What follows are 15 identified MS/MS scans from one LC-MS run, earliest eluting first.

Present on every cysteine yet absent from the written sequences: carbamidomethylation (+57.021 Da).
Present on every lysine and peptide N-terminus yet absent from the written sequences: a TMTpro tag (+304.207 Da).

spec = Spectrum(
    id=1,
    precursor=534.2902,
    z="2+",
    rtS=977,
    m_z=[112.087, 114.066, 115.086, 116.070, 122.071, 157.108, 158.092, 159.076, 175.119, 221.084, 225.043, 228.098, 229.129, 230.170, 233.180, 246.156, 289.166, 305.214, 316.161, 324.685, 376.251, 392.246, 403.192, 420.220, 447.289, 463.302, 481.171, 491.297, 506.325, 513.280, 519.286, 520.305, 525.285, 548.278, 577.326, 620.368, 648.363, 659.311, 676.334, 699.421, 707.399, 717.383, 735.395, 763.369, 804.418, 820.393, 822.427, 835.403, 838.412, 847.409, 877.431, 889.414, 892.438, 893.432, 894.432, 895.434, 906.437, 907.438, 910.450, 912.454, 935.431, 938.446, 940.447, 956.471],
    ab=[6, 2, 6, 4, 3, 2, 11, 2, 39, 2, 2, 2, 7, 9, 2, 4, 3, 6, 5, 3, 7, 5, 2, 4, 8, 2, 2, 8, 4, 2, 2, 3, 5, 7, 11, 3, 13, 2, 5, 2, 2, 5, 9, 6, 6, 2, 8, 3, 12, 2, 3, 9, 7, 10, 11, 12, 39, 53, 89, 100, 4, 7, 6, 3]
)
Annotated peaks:
| m/z | ion |
|---|---|
| 175.119 | y1 |
| 246.156 | y2 |
| 420.220 | y4 |
| 548.278 | y6 |
| 676.334 | y7 |
| 392.246 | b1 |
| 520.305 | b2 |
| 577.326 | b3 |
| 648.363 | b4 |
| 735.395 | b5 |
| 822.427 | b6 |
| 157.108 | y1-H2O |
| 158.092 | y1-NH3 |
| 229.129 | y2-NH3 |
| 316.161 | y3-NH3 |
| 403.192 | y4-NH3 |
| 659.311 | y7-NH3 |
| 717.383 | b5-H2O |
| 804.418 | b6-H2O |
| 620.368 | a4 |
| 707.399 | a5 |
| 525.285 | precursor-H2O(2+) |
| 112.087 | imm(R-NH3) |
| 305.214 | whole tag |
Peptide matches:
  SQGASSAR (99%)
Share of listed intensity explained: 27%
Cleavages seen: 7 of 7
Taxon: Homo sapiens

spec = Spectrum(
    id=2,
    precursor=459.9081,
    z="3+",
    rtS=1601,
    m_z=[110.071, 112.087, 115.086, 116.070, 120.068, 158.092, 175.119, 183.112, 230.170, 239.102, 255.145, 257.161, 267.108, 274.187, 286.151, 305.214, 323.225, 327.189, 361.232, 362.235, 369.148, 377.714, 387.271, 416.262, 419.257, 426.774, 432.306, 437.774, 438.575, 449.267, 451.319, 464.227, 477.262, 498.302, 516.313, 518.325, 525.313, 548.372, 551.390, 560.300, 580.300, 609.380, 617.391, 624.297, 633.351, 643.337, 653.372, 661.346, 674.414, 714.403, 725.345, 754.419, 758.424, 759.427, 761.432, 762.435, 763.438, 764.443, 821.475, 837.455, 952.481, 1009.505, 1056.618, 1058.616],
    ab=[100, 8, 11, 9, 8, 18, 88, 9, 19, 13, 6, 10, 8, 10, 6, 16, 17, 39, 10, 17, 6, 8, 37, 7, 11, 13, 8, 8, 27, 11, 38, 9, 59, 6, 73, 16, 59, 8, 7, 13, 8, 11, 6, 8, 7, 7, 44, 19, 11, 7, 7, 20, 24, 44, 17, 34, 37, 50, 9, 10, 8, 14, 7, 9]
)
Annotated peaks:
| m/z | ion |
|---|---|
| 175.119 | y1 |
| 274.187 | y2 |
| 387.271 | y3 |
| 516.313 | y4 |
| 653.372 | y5 |
| 327.189 | y5(2+) |
| 754.419 | y6 |
| 377.714 | y6(2+) |
| 362.235 | b1 |
| 477.262 | b2 |
| 624.297 | b3 |
| 725.345 | b4 |
| 158.092 | y1-NH3 |
| 257.161 | y2-NH3 |
| 498.302 | y4-H2O |
| 837.455 | y7-CH4SO |
| 952.481 | y8-CH4SO |
| 560.300 | b3-CH4SO |
| 661.346 | b4-CH4SO |
| 449.267 | a2 |
| 438.575 | precursor-CH4SO(3+) |
| 267.108 | int HE |
| 110.071 | imm(H) |
| 112.087 | imm(R-NH3) |
| 305.214 | whole tag |
Peptide matches:
  GDM(ox)THELVR (99%)
Share of listed intensity explained: 53%
Cleavages seen: 8 of 8
Taxon: Homo sapiens

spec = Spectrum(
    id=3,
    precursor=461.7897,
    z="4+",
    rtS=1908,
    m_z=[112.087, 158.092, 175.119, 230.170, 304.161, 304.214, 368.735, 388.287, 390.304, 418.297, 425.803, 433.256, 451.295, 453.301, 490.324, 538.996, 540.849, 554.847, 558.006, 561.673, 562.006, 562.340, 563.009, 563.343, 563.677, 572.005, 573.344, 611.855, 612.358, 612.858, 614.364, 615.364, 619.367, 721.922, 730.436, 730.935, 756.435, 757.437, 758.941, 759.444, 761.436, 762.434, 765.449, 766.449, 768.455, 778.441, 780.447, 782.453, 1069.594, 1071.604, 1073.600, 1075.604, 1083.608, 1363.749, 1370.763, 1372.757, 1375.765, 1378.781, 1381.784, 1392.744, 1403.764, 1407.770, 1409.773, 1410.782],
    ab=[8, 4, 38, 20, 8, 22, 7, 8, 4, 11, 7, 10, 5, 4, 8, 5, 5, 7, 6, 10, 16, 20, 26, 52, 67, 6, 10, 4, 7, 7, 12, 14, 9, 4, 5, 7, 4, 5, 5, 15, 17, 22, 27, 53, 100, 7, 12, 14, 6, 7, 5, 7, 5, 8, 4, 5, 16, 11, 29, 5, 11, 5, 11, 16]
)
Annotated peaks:
| m/z | ion |
|---|---|
| 175.119 | y1 |
| 304.214 | y2(2+) |
| 368.735 | y3(2+) |
| 433.256 | y4(2+) |
| 418.297 | b1 |
| 425.803 | b2(2+) |
| 490.324 | b3(2+) |
| 554.847 | b4(2+) |
| 619.367 | b5(2+) |
| 158.092 | y1-NH3 |
| 390.304 | a1 |
| 112.087 | imm(R-NH3) |
Peptide matches:
  IKEEEKR (90%)
Share of listed intensity explained: 15%
Cleavages seen: 6 of 6

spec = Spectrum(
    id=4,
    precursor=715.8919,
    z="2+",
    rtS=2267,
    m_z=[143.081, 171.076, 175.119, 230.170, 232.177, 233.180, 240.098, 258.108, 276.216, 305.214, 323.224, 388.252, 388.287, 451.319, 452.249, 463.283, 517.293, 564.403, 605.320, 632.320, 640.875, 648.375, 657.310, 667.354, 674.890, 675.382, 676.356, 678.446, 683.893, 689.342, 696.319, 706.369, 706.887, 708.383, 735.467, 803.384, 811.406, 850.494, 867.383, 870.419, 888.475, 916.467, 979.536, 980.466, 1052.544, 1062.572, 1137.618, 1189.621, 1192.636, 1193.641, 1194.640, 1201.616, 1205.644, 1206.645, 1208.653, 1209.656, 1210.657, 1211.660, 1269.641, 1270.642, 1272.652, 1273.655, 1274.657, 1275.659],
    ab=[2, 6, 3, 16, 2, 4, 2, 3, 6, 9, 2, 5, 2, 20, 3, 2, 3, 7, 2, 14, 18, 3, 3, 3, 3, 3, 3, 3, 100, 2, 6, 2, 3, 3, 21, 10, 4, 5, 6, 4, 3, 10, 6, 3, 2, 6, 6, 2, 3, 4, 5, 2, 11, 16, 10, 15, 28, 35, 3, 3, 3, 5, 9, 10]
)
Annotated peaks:
| m/z | ion |
|---|---|
| 451.319 | y1 |
| 564.403 | y2 |
| 678.446 | y3 |
| 735.467 | y4 |
| 850.494 | y5 |
| 979.536 | y6 |
| 452.249 | b1 |
| 696.319 | b3 |
| 867.383 | b5 |
| 980.466 | b6 |
| 517.293 | b2-CH4SO |
| 632.320 | b3-CH4SO |
| 689.342 | b4-CH4SO |
| 803.384 | b5-CH4SO |
| 916.467 | b6-CH4SO |
| 683.893 | precursor-CH4SO(2+) |
| 706.887 | precursor-H2O(2+) |
| 305.214 | whole tag |
Peptide matches:
  M(ox)EDGNIK (99%)
Share of listed intensity explained: 45%
Cleavages seen: 6 of 6
Taxon: Homo sapiens

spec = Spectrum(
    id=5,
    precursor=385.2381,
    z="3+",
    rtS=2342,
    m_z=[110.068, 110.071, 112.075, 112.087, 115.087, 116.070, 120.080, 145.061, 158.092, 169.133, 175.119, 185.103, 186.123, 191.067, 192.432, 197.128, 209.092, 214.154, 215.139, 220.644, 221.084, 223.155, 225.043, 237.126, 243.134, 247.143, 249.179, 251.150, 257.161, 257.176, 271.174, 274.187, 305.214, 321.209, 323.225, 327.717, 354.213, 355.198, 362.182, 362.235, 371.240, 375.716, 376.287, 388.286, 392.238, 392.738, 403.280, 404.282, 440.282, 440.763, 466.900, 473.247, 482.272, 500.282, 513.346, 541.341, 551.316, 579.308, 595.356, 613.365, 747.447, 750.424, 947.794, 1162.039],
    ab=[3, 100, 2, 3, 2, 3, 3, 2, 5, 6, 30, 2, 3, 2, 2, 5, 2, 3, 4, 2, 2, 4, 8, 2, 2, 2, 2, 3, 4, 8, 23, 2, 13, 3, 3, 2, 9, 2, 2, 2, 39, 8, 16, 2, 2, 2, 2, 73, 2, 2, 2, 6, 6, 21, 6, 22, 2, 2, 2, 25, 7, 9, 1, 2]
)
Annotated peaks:
| m/z | ion |
|---|---|
| 175.119 | y1 |
| 274.187 | y2 |
| 371.240 | y3 |
| 186.123 | y3(2+) |
| 500.282 | y4 |
| 613.365 | y5 |
| 750.424 | y6 |
| 375.716 | y6(2+) |
| 404.282 | b1 |
| 541.341 | b2 |
| 271.174 | b2(2+) |
| 327.717 | b3(2+) |
| 392.238 | b4(2+) |
| 440.763 | b5(2+) |
| 158.092 | y1-NH3 |
| 257.161 | y2-NH3 |
| 354.213 | y3-NH3 |
| 482.272 | y4-H2O |
| 595.356 | y5-H2O |
| 376.287 | a1 |
| 513.346 | a2 |
| 169.133 | int PV-CO |
| 197.128 | int PV |
| 215.139 | int LE-CO |
| 223.155 | int HL-CO |
| 243.134 | int LE |
| 251.150 | int HL |
| 110.071 | imm(H) |
| 112.087 | imm(R-NH3) |
| 305.214 | whole tag |
Peptide matches:
  VHLEPVR (99%)
Share of listed intensity explained: 83%
Cleavages seen: 6 of 6
Taxon: Homo sapiens

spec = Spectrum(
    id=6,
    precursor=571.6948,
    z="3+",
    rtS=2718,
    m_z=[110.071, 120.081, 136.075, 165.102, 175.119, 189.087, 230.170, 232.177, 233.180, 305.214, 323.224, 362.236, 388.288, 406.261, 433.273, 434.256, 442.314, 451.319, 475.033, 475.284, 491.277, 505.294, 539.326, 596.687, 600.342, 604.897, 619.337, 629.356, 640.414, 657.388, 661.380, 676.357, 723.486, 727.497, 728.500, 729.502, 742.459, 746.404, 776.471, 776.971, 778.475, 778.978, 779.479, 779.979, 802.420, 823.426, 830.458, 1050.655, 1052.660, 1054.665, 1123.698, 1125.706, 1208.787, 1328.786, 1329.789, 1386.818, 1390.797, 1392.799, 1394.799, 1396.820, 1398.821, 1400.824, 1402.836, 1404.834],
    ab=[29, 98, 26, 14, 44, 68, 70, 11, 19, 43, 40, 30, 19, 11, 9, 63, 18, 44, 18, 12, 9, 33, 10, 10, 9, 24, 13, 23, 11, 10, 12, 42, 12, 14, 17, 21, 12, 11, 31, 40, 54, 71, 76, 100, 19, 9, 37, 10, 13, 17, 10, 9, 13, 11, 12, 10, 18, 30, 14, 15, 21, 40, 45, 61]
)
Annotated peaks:
| m/z | ion |
|---|---|
| 451.319 | y1 |
| 442.314 | y2(2+) |
| 1208.787 | y5 |
| 604.897 | y5(2+) |
| 640.414 | y6(2+) |
| 434.256 | b1 |
| 505.294 | b2 |
| 830.458 | b5 |
| 406.261 | a1 |
| 305.214 | whole tag |
Peptide matches:
  EAPIDKK (90%)
Share of listed intensity explained: 17%
Cleavages seen: 4 of 6

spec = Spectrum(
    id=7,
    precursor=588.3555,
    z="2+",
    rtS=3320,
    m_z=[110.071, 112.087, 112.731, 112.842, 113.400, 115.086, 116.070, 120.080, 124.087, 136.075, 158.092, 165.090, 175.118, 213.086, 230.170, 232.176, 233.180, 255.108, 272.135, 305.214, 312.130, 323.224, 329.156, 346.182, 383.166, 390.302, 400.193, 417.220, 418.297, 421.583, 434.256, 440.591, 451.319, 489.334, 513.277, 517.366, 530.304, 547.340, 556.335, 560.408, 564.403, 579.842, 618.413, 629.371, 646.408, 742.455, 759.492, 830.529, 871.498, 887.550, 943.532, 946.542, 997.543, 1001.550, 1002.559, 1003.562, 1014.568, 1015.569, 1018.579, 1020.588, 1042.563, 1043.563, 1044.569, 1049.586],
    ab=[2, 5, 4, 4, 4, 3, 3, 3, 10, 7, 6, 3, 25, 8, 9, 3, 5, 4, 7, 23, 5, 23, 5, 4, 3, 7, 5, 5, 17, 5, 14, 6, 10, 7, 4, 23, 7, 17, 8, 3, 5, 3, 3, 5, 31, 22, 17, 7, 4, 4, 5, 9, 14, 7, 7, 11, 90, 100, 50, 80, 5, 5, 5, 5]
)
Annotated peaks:
| m/z | ion |
|---|---|
| 175.118 | y1 |
| 346.182 | y3 |
| 417.220 | y4 |
| 530.304 | y5 |
| 629.371 | y6 |
| 742.455 | y7 |
| 434.256 | b1 |
| 547.340 | b2 |
| 646.408 | b3 |
| 759.492 | b4 |
| 830.529 | b5 |
| 887.550 | b6 |
| 158.092 | y1-NH3 |
| 272.135 | y2-NH3 |
| 329.156 | y3-NH3 |
| 400.193 | y4-NH3 |
| 513.277 | y5-NH3 |
| 618.413 | a3 |
| 579.842 | precursor-NH3(2+) |
| 112.087 | imm(R-NH3) |
| 305.214 | whole tag |
Peptide matches:
  ELVLAGNR (99%)
Share of listed intensity explained: 27%
Cleavages seen: 7 of 7
Taxon: Homo sapiens

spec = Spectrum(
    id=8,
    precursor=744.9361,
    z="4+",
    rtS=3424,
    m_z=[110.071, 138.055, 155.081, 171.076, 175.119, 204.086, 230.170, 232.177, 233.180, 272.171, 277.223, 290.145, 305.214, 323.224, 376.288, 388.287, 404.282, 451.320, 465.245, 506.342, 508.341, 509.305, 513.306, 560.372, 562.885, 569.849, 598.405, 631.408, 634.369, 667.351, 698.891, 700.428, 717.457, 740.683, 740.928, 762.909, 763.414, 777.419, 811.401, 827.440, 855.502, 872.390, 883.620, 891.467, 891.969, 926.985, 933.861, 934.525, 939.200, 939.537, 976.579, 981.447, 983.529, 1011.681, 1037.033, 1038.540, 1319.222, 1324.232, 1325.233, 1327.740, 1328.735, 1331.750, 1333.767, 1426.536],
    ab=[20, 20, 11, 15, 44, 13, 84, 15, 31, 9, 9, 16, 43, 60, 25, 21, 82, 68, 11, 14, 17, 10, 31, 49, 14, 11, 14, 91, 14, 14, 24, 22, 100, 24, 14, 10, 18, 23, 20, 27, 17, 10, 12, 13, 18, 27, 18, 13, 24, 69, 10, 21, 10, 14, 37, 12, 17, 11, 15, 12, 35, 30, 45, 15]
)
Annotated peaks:
| m/z | ion |
|---|---|
| 451.320 | y1 |
| 883.620 | y2 |
| 1011.681 | y3 |
| 506.342 | y3(2+) |
| 562.885 | y4(2+) |
| 598.405 | y5(2+) |
| 855.502 | y9(2+) |
| 465.245 | b1 |
| 513.306 | b3(2+) |
| 569.849 | b4(2+) |
| 634.369 | b5(2+) |
| 698.891 | b6(2+) |
| 763.414 | b7(2+) |
| 827.440 | b8(2+) |
| 891.467 | b9(2+) |
| 926.985 | b10(2+) |
| 983.529 | b11(2+) |
| 740.683 | precursor-NH3(4+) |
| 305.214 | whole tag |
| 740.928 | precursor-NH3(4+) M+1 |
| 891.969 | b9(2+) M+1 |
Peptide matches:
  CKQLEEEQQALQKK (99%)
Share of listed intensity explained: 26%
Cleavages seen: 12 of 13
Taxon: Homo sapiens

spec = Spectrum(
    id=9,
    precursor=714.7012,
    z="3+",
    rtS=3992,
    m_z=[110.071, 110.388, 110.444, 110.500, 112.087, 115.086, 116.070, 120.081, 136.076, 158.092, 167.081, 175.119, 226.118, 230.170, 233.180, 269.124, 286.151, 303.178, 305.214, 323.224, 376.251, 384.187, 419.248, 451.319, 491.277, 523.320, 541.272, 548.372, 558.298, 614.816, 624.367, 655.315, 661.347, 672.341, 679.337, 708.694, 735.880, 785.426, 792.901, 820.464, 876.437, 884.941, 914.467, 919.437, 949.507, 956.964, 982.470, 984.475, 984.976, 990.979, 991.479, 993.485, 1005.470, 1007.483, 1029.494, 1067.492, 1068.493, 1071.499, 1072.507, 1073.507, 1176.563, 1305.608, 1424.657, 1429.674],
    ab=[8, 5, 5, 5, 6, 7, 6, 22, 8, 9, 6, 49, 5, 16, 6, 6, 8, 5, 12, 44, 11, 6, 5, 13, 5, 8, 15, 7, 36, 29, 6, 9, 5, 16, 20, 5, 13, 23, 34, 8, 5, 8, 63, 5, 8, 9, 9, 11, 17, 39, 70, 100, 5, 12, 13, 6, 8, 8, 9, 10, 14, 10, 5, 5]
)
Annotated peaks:
| m/z | ion |
|---|---|
| 175.119 | y1 |
| 303.178 | y2 |
| 558.298 | y5 |
| 672.341 | y6 |
| 785.426 | y7 |
| 914.467 | y8 |
| 1029.494 | y9 |
| 1176.563 | y10 |
| 1305.608 | y11 |
| 376.251 | b1 |
| 523.320 | b2 |
| 624.367 | b3 |
| 419.248 | b5(2+) |
| 614.816 | b8(2+) |
| 679.337 | b9(2+) |
| 735.880 | b10(2+) |
| 792.901 | b11(2+) |
| 884.941 | b13(2+) |
| 158.092 | y1-NH3 |
| 286.151 | y2-NH3 |
| 541.272 | y5-NH3 |
| 655.315 | y6-NH3 |
| 820.464 | b5-NH3 |
| 949.507 | b6-NH3 |
| 876.437 | b13-NH3(2+) |
| 708.694 | precursor-H2O(3+) |
| 384.187 | int PSAQ |
| 112.087 | imm(R-NH3) |
| 120.081 | imm(F) |
| 305.214 | whole tag |
Peptide matches:
  AFTGREFDELNPSAQR (99%)
Share of listed intensity explained: 50%
Cleavages seen: 13 of 15
Taxon: Homo sapiens

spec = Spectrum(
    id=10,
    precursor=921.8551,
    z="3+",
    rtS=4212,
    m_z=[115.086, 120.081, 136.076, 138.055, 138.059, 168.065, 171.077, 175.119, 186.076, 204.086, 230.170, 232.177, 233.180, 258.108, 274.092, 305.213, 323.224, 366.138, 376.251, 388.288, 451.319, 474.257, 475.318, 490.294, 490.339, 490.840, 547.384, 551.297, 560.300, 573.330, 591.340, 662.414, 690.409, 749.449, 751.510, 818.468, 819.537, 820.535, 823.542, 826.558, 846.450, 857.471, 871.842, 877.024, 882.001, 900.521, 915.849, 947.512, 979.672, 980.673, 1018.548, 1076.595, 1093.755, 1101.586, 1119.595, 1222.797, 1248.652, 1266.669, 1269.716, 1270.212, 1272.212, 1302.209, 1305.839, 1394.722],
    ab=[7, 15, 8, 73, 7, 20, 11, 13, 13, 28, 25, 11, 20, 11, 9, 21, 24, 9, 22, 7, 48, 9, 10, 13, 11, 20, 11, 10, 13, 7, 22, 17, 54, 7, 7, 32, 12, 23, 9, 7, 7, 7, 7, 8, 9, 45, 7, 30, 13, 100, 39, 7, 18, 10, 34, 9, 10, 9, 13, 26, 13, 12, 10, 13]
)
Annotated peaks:
| m/z | ion |
|---|---|
| 451.319 | y1 |
| 980.673 | y3 |
| 490.840 | y3(2+) |
| 1093.755 | y4 |
| 547.384 | y4(2+) |
| 1222.797 | y5 |
| 749.449 | y7(2+) |
| 376.251 | b1 |
| 490.294 | b2 |
| 591.340 | b3 |
| 690.409 | b4 |
| 818.468 | b5 |
| 947.512 | b6 |
| 1018.548 | b7 |
| 1119.595 | b8 |
| 1266.669 | b9 |
| 1394.722 | b10 |
| 1305.839 | y6-CH4SO |
| 900.521 | y10-NH3(2+) |
| 573.330 | b3-H2O |
| 1101.586 | b8-H2O |
| 1248.652 | b9-H2O |
| 662.414 | a4 |
| 915.849 | precursor-H2O(3+) |
| 258.108 | int QE |
| 120.081 | imm(F) |
| 305.213 | whole tag |
Peptide matches:
  ANTVQEATFQM(ox)ELPKK (99%)
Share of listed intensity explained: 55%
Cleavages seen: 14 of 15
Taxon: Homo sapiens

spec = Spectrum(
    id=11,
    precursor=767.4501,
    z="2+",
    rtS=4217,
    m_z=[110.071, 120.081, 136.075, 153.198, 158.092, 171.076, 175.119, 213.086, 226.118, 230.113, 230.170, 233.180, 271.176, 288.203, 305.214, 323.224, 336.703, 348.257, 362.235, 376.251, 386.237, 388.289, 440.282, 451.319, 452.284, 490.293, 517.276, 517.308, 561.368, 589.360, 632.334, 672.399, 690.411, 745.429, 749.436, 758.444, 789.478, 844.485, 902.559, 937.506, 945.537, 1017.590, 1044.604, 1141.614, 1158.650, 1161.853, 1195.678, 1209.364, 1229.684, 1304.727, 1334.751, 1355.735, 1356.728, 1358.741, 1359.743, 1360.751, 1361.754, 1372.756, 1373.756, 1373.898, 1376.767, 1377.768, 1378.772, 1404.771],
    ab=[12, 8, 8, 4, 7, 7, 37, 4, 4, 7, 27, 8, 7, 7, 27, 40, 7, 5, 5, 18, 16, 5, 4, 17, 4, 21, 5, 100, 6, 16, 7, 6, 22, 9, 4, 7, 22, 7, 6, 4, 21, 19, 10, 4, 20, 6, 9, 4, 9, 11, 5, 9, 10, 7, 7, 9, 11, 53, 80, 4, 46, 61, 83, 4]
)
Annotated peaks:
| m/z | ion |
|---|---|
| 175.119 | y1 |
| 288.203 | y2 |
| 517.308 | y4 |
| 632.334 | y5 |
| 844.485 | y7 |
| 945.537 | y8 |
| 1044.604 | y9 |
| 1158.650 | y10 |
| 376.251 | b1 |
| 490.293 | b2 |
| 589.360 | b3 |
| 690.411 | b4 |
| 789.478 | b5 |
| 902.559 | b6 |
| 1017.590 | b7 |
| 158.092 | y1-NH3 |
| 271.176 | y2-NH3 |
| 1141.614 | y10-NH3 |
| 672.399 | b4-H2O |
| 348.257 | a1 |
| 561.368 | a3 |
| 758.444 | precursor-H2O(2+) |
| 305.214 | whole tag |
Peptide matches:
  ANVTVLDTQIR (99%)
Share of listed intensity explained: 39%
Cleavages seen: 9 of 10
Taxon: Homo sapiens

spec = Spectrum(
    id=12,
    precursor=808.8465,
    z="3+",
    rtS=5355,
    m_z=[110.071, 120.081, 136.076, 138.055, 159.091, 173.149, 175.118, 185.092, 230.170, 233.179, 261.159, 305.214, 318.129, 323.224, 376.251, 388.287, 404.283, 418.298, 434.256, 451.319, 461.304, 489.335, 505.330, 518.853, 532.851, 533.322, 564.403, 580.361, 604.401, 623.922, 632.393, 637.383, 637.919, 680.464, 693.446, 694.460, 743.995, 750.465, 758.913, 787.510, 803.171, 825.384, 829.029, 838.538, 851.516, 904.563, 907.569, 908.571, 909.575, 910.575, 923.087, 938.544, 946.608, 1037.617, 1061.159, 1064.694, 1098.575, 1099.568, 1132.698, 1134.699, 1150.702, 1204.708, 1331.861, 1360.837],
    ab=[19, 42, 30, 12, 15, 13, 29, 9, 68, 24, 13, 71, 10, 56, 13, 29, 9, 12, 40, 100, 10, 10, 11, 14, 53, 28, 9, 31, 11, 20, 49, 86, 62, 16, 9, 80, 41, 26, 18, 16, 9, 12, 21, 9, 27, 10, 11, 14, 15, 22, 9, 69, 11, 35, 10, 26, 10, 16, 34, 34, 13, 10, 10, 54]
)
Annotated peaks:
| m/z | ion |
|---|---|
| 451.319 | y1 |
| 580.361 | y2 |
| 637.383 | y3 |
| 750.465 | y4 |
| 851.516 | y5 |
| 938.544 | y6 |
| 1037.617 | y7 |
| 1150.702 | y8 |
| 1360.837 | y10 |
| 946.608 | y12(2+) |
| 434.256 | b1 |
| 533.322 | b2 |
| 632.393 | b3 |
| 1064.694 | b4 |
| 532.851 | b4(2+) |
| 637.919 | b6(2+) |
| 694.460 | b7(2+) |
| 743.995 | b8(2+) |
| 787.510 | b9(2+) |
| 923.087 | b12(2+) |
| 1132.698 | y8-H2O |
| 829.029 | b10-H2O(2+) |
| 505.330 | a2 |
| 604.401 | a3 |
| 803.171 | precursor-NH3(3+) |
| 305.214 | whole tag |
Peptide matches:
  EVVKPLLVSTLGEK (99%)
Share of listed intensity explained: 59%
Cleavages seen: 12 of 13
Taxon: Homo sapiens

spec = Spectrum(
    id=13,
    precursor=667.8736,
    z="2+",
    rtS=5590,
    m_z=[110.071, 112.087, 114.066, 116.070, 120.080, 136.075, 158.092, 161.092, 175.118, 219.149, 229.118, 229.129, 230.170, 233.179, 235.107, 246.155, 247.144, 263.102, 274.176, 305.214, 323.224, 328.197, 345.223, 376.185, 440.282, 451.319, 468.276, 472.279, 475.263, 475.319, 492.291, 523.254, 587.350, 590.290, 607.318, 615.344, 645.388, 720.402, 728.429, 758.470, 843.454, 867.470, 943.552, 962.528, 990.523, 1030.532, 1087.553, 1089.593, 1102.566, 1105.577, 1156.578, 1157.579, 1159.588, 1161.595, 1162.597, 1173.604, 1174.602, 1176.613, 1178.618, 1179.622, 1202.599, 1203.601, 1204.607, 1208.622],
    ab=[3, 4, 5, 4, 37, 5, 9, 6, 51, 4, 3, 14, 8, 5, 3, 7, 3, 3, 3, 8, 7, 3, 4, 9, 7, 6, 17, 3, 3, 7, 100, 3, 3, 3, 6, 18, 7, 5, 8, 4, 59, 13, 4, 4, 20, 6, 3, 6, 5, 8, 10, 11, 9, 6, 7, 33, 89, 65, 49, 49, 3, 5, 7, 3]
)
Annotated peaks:
| m/z | ion |
|---|---|
| 175.118 | y1 |
| 246.155 | y2 |
| 345.223 | y3 |
| 492.291 | y4 |
| 607.318 | y5 |
| 720.402 | y6 |
| 867.470 | y7 |
| 468.276 | b1 |
| 615.344 | b2 |
| 728.429 | b3 |
| 843.454 | b4 |
| 990.523 | b5 |
| 1089.593 | b6 |
| 158.092 | y1-NH3 |
| 229.129 | y2-NH3 |
| 328.197 | y3-NH3 |
| 475.263 | y4-NH3 |
| 590.290 | y5-NH3 |
| 440.282 | a1 |
| 587.350 | a2 |
| 962.528 | a5 |
| 219.149 | int FV-CO |
| 229.118 | int ID |
| 235.107 | int DF-CO |
| 247.144 | int FV |
| 263.102 | int DF |
| 376.185 | int FID |
| 523.254 | int FIDF |
| 112.087 | imm(R-NH3) |
| 120.080 | imm(F) |
| 136.075 | imm(Y) |
| 305.214 | whole tag |
Peptide matches:
  YFIDFVAR (99%)
Share of listed intensity explained: 50%
Cleavages seen: 7 of 7
Taxon: Homo sapiens

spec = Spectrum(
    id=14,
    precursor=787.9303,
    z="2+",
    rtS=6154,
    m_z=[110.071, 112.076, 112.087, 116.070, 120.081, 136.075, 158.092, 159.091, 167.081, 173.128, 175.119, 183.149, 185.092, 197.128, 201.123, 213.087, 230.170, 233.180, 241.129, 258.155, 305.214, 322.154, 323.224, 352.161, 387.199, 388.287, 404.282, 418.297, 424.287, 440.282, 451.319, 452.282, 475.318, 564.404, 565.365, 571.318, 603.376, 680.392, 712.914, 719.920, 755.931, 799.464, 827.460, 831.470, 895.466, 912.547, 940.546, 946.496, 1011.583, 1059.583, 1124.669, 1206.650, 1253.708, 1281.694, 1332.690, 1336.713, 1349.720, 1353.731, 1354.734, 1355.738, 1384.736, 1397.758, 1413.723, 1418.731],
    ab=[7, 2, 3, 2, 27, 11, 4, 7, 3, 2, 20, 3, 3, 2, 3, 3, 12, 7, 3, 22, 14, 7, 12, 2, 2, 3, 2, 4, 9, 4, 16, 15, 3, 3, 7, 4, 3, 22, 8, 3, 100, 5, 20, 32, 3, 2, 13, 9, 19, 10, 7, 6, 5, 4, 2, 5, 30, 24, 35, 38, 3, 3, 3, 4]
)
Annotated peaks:
| m/z | ion |
|---|---|
| 175.119 | y1 |
| 322.154 | y2 |
| 895.466 | y7 |
| 452.282 | b1 |
| 565.365 | b2 |
| 680.392 | b3 |
| 827.460 | b4 |
| 940.546 | b5 |
| 1011.583 | b6 |
| 1124.669 | b7 |
| 1253.708 | b8 |
| 158.092 | y1-NH3 |
| 258.155 | y2-CH4SO |
| 387.199 | y3-CH4SO |
| 571.318 | y5-CH4SO |
| 831.470 | y7-CH4SO |
| 946.496 | y8-CH4SO |
| 1059.583 | y9-CH4SO |
| 424.287 | a1 |
| 799.464 | a4 |
| 912.547 | a5 |
| 755.931 | precursor-CH4SO(2+) |
| 112.087 | imm(R-NH3) |
| 120.081 | imm(F) |
| 305.214 | whole tag |
Peptide matches:
  FIDFLAIEM(ox)R (99%)
Share of listed intensity explained: 57%
Cleavages seen: 9 of 9
Taxon: Homo sapiens

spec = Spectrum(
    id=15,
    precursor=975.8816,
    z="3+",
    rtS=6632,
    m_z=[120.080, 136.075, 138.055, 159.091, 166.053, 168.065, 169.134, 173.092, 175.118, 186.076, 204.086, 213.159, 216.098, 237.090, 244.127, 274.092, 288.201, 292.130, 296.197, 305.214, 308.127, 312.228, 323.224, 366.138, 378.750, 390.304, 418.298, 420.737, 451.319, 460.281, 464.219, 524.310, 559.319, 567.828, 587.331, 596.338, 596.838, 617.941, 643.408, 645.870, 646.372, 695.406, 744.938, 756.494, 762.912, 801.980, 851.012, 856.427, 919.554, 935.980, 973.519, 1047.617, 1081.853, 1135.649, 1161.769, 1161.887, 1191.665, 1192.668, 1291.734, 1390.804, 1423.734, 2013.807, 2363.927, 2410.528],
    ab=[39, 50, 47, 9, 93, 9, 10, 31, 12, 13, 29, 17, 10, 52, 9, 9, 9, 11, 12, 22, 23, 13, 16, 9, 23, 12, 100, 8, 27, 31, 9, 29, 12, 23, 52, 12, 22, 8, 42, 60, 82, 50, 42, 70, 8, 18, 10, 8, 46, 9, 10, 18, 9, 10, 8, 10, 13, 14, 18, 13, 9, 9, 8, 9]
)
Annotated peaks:
| m/z | ion |
|---|---|
| 166.053 | y1 |
| 237.090 | y2 |
| 308.127 | y3 |
| 418.298 | b1 |
| 643.408 | b3 |
| 756.494 | b4 |
| 919.554 | b5 |
| 1047.617 | b6 |
| 1191.665 | b8 |
| 173.092 | y2-CH4SO |
| 244.127 | y3-CH4SO |
| 390.304 | a1 |
| 312.228 | int VVL |
| 136.075 | imm(Y) |
| 305.214 | whole tag |
| 1192.668 | b8 M+1 |
Peptide matches:
  IPQLYQSGVVVLVLTVLSSM(ox)GLAAM(ox) (90%)
Share of listed intensity explained: 40%
Cleavages seen: 9 of 24
Taxon: Homo sapiens

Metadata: Species of origin: Homo sapiens. Proteins were proteolysed with trypsin. MS2 spectra: HCD, acquired on Orbitrap Exploris 480.